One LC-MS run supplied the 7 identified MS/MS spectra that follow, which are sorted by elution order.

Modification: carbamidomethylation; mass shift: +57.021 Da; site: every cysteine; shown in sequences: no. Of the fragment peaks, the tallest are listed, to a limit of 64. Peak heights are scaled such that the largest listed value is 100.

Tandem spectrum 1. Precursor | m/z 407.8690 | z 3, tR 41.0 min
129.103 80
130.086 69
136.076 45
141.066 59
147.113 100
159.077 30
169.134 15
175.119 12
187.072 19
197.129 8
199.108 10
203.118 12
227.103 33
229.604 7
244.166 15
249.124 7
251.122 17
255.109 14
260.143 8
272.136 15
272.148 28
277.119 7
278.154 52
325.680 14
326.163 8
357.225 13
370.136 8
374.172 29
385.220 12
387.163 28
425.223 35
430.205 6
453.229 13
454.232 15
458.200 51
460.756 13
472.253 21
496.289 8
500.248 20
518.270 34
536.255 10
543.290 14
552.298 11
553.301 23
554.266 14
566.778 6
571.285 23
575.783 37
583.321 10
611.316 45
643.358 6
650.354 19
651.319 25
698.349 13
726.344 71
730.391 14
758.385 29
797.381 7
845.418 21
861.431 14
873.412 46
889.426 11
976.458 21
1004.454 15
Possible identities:
* ADDRLPEFMK - almost certain, 99%
PTMs: none; Explained intensity: 50%
Assignments: 147.113 is y1, 129.103 is y1-H2O, 130.086 is y1-NH3, 278.154 is y2, 458.200 is b4, 575.783 is y9++, 425.223 is y3, 518.270 is y8++, 159.077 is a2, 374.172 is PEF internal, 387.163 is DDR internal, 651.319 is y5, 571.285 is b5, 500.248 is DDRL internal, 187.072 is b2, 554.266 is y4, 543.290 is a5, 460.756 is y7++, 385.220 is DRL internal, 536.255 is y4-H2O, 260.143 is y2-H2O, 326.163 is y5++, 496.289 is RLPE internal, 229.604 is b4++, 797.381 is b7, 430.205 is a4, 566.778 is y9-H2O++

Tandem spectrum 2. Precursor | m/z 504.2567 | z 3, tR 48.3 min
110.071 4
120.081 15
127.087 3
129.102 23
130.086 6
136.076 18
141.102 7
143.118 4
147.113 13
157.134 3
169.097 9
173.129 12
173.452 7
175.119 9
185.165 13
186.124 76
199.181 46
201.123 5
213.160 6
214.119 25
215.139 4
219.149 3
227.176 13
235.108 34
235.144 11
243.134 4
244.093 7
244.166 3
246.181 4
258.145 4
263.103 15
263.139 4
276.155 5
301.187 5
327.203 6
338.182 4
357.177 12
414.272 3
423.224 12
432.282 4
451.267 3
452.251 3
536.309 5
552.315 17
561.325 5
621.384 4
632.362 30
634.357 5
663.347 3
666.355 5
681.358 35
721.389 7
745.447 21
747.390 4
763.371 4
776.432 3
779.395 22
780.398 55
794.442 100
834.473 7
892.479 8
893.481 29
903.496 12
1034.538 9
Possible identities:
* GNDDFKLSGYLGPK - highly likely, 90%
PTMs: none; Explained intensity: 12%
Assignments: 129.102 is y1-H2O, 136.076 is imm. Y, 120.081 is imm. F, 147.113 is y1, 721.389 is y7, 834.473 is y8, 130.086 is y1-NH3, 301.187 is y3, 634.357 is y6, 414.272 is y4, 244.166 is y2
Likely co-fragmented peptide: ILNEIFEK (2+, m/z 503.28): 227.176 is b2, 276.155 is y2, 423.224 is y3, 536.309 is y4, 779.395 is y6, 892.479 is y7

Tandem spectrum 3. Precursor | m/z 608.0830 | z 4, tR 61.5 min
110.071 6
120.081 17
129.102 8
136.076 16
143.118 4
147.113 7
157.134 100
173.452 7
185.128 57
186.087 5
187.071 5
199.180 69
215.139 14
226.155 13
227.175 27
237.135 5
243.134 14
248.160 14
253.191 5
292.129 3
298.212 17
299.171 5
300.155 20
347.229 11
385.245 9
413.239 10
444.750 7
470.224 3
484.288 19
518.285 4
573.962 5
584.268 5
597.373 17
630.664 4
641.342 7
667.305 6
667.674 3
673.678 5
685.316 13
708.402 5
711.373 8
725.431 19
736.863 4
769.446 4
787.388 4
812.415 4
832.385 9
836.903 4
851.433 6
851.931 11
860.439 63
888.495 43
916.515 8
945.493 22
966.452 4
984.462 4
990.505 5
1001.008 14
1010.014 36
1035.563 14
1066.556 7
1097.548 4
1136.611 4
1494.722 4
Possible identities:
* ALIIEGLPKDENTFYQLHVTK - almost certain, 99%
PTMs: none; Explained intensity: 88%
Assignments: 157.134 is a2, 199.180 is LI-CO internal, 860.439 is y14++, 185.128 is b2, 888.495 is y7, 1010.014 is y17++, 227.175 is LI internal, 945.493 is y16++, 300.155 is IEG internal, 484.288 is y4, 725.431 is y6, 120.081 is imm. F, 597.373 is y5, 298.212 is b3, 136.076 is imm. Y, 243.134 is IE internal, 248.160 is y2, 1001.008 is y17-H2O++, 1035.563 is y8, 215.139 is IE-CO internal, 226.155 is PK internal, 685.316 is PKDENT internal, 347.229 is y3, 851.931 is y14-NH3++, 413.239 is IIEG internal, 129.102 is y1-H2O, 711.373 is y18+++, 444.750 is y7++, 147.113 is y1, 1066.556 is y18++, 851.433 is y14-H2O++, 110.071 is imm. H, 584.268 is PKDEN internal, 573.962 is y14+++, 187.071 is EG internal, 237.135 is HV internal, 673.678 is y17+++, 708.402 is y6-NH3, 1494.722 is y12, 630.664 is y16+++, 1136.611 is y9, 518.285 is y8++, 292.129 is YQ internal, 470.224 is PKDE internal

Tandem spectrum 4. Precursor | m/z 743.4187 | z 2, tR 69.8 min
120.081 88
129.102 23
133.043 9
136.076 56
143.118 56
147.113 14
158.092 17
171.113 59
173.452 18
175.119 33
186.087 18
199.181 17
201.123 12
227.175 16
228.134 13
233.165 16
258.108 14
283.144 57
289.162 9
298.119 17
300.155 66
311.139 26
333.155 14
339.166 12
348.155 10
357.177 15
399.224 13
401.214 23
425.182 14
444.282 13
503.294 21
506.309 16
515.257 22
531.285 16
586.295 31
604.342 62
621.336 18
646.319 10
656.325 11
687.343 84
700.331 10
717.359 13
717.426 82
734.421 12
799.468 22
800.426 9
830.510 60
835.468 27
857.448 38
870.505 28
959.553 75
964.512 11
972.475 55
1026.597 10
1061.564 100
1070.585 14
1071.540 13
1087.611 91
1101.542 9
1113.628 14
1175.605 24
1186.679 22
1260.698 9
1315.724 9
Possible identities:
* GIEVQEIITTLNR - almost certain, 99%
PTMs: none; Explained intensity: 40%
Assignments: 1087.611 is y9, 717.426 is y6, 959.553 is y8, 300.155 is b3, 604.342 is y5, 830.510 is y7, 171.113 is b2, 143.118 is a2, 175.119 is y1, 1186.679 is y10, 503.294 is y4, 158.092 is y1-NH3, 357.177 is EVQ internal, 1070.585 is y9-NH3, 399.224 is b4, 339.166 is EVQ-H2O internal, 656.325 is b6, 289.162 is y2, 1315.724 is y11
Likely co-fragmented peptide: FYNPETLDFLAR (2+, m/z 743.37): 311.139 is b2, 425.182 is b3, 506.309 is y4, 621.336 is y5, 734.421 is y6, 835.468 is y7, 964.512 is y8, 1061.564 is y9, 1175.605 is y10

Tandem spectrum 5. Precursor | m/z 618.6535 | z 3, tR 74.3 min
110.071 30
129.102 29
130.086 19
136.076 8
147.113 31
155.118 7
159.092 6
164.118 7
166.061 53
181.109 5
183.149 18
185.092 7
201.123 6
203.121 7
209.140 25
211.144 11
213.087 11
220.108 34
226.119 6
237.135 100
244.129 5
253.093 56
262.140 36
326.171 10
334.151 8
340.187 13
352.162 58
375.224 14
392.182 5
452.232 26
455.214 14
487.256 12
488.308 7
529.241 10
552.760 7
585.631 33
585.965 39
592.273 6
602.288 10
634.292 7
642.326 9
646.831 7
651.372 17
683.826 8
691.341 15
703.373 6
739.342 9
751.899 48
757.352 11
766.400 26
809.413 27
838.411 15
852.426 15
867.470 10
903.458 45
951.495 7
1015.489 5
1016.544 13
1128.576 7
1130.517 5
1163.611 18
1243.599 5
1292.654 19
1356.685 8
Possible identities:
* VHDPIEFIHDYLLDK - almost certain, 99%
PTMs: none; Explained intensity: 80%
Assignments: 237.135 is b2, 352.162 is b3, 253.093 is HD internal, 751.899 is y12++, 903.458 is y7, 585.965 is y14+++ 13C, 262.140 is y2, 585.631 is y14+++, 147.113 is y1, 110.071 is imm. H, 129.102 is y1-H2O, 809.413 is y13++, 452.232 is y7++, 766.400 is y6, 209.140 is a2, 1292.654 is y10, 130.086 is y1-NH3, 183.149 is PI-CO internal, 1163.611 is y9, 651.372 is y5, 691.341 is b6, 838.411 is b7, 375.224 is y3, 455.214 is DPIE internal, 1016.544 is y8, 340.187 is PIE internal, 487.256 is PIEF internal, 211.144 is PI internal, 213.087 is DP internal, 326.171 is DPI internal, 602.288 is b10++, 529.241 is IHDY internal, 334.151 is b3-H2O, 683.826 is b11++, 136.076 is imm. Y, 646.831 is y10++, 185.092 is DP-CO internal, 951.495 is b8, 488.308 is y4, 703.373 is y11++, 244.129 is y2-H2O, 392.182 is DYL internal

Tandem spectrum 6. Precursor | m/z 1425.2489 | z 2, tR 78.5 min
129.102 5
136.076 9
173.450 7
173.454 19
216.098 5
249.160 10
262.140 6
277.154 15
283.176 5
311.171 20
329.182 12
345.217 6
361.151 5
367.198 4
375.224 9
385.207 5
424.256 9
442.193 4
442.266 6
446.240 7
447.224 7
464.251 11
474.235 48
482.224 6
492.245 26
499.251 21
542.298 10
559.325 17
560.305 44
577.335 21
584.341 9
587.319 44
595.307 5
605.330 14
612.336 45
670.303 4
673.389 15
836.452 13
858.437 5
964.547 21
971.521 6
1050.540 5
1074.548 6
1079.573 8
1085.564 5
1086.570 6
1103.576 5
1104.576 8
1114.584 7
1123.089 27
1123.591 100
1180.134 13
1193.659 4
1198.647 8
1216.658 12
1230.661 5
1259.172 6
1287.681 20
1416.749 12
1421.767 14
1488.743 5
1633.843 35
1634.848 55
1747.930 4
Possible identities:
* YLGGTIPSSLNIPDTQIDKYIGQLDK - almost certain, 99%
PTMs: none; Explained intensity: 67%
Assignments: 1634.848 is y14 13C, 474.235 is b5-H2O, 612.336 is PSSLNI internal, 587.319 is b6-H2O, 560.305 is y5, 1633.843 is y14, 1123.089 is y20++, 492.245 is b5, 499.251 is PSSLN internal, 577.335 is a6, 964.547 is y8, 673.389 is y6, 277.154 is b2, 605.330 is b6, 1421.767 is y12, 836.452 is y7, 329.182 is LGGT internal, 1416.749 is parent-NH3++, 1216.658 is b12, 464.251 is a5, 249.160 is a2, 542.298 is y5-H2O, 136.076 is imm. Y, 375.224 is y3, 1079.573 is y9, 1198.647 is b12-H2O, 1114.584 is y20-NH3++, 971.521 is b10-H2O, 262.140 is y2, 1086.570 is b11-H2O 13C, 1085.564 is b11-H2O, 1103.576 is b11, 216.098 is GGT internal, 385.207 is IPSS internal, 129.102 is y1-H2O, 858.437 is b9-H2O, 670.303 is PDTQID internal, 442.193 is PDTQ internal

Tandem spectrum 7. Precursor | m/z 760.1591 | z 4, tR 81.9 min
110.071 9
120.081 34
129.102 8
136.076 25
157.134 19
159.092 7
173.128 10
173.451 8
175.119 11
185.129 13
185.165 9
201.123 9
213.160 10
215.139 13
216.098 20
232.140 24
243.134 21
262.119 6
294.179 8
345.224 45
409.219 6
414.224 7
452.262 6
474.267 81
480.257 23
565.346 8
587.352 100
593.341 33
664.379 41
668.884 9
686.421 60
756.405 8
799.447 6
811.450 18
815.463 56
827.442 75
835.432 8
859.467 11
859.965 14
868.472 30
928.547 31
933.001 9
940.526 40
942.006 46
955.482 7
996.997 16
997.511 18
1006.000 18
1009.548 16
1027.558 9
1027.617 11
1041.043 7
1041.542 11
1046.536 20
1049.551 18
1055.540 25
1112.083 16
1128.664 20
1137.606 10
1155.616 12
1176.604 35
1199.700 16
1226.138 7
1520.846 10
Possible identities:
* ALASHIAYLSQFNTPSHATVLEVLELGR - almost certain, 99%
PTMs: none; Explained intensity: 96%
Assignments: 587.352 is y5, 474.267 is y4, 827.442 is b8, 686.421 is y6, 815.463 is y7, 942.006 is y17++, 345.224 is y3, 664.379 is b7, 940.526 is b9, 1176.604 is b22++, 120.081 is imm. F, 593.341 is b6, 928.547 is y8, 868.472 is y16++, 136.076 is imm. Y, 1055.540 is b20++, 232.140 is y2, 480.257 is b5, 243.134 is LE internal, 216.098 is SQ internal, 1046.536 is b20-H2O++, 1128.664 is y10, 157.134 is a2, 1006.000 is b19++, 811.450 is y15++, 1049.551 is y19++, 1112.083 is b21++, 1199.700 is y11, 996.997 is b19-H2O++, 1009.548 is b10-H2O, 859.965 is y16-NH3++, 215.139 is LE-CO internal, 185.129 is b2, 1155.616 is b11, 859.467 is y16-H2O++, 175.119 is y1, 1027.617 is y9, 1041.542 is y19-NH3++ 13C, 213.160 is VL internal, 1137.606 is b11-H2O, 173.128 is LS-CO internal, 1520.846 is y14, 1027.558 is b10, 201.123 is LS internal, 185.165 is VL-CO internal, 933.001 is y17-H2O++, 110.071 is imm. H, 668.884 is y12++, 294.179 is y5++, 565.346 is a6, 1041.043 is y19-NH3++, 955.482 is b18++, 1226.138 is b23++, 414.224 is b8++, 452.262 is a5, 262.119 is FN internal, 409.219 is LASH internal, 799.447 is a8

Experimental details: The study covers Sulfurospirillum multivorans and Sulfurospirillum cavolei NBRC 109482. Sample conditions: material: cells; extract: crude extract, short SDS gel cleanup. Digestion of the proteins employed trypsin. Instrument: Orbitrap Fusion, HCD.